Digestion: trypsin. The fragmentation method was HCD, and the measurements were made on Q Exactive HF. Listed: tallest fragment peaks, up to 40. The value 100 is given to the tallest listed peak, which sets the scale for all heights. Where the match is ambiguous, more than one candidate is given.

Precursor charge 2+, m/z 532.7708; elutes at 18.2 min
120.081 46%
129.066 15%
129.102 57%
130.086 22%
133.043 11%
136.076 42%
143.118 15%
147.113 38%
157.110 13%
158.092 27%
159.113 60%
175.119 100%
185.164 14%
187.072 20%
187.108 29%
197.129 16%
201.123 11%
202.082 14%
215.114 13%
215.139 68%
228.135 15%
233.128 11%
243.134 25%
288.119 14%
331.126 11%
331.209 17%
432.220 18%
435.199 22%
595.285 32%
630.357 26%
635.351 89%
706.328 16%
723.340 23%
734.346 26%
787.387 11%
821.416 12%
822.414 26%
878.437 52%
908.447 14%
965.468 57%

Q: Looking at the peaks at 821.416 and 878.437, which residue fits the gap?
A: The match is glycine (G): gap 57.021, residue mass 57.021.

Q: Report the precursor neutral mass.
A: Multiplying (m/z − 1.00728) by 2 gives a neutral mass of 1063.527 Da.

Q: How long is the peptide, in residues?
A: It has 10 residues.

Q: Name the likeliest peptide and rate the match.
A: VSGGEPYLSR
Confidence: 0.99
Runners-up: none

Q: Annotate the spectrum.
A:
175.119	y1
635.351	y5
821.416	y7
878.437	y8
965.468	y9
187.108	b2
157.110	y1-H2O
158.092	y1-NH3
159.113	a2
187.072	GE internal
201.123	LS internal
202.082	SGG internal
331.126	SGGE internal
136.076	Y immonium

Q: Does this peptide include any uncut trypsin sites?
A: No missed cleavages.